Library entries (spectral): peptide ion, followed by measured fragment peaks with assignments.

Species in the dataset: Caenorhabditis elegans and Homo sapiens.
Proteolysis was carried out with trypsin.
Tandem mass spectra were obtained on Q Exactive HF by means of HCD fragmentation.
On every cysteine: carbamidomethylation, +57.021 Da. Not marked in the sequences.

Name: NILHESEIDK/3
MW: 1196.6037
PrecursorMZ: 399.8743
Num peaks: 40
84.044 16 E-H2O immonium
84.081 35 K-NH3 immonium
86.096 100 L/I immonium
87.055 21 a1
88.039 14 D immonium
102.055 25 E immonium
110.071 40 H immonium
113.107 6
115.050 8
120.081 10
123.116 20
129.102 33 y1-H2O
130.086 28 y1-NH3
141.102 30
147.113 45 y1
155.118 11
166.061 10
171.149 18
175.119 10
183.113 8
199.146 7
199.180 15
200.125 95
202.107 7
226.117 7
227.065 7
234.123 11
251.149 30
262.139 33 y2
267.107 7
331.196 15
371.190 18
375.224 17 y3
429.199 7 y7++
440.261 19
486.252 7 y4-H2O
569.378 12
591.297 7 y5
602.347 8
720.340 15 y6
Confidence: near certain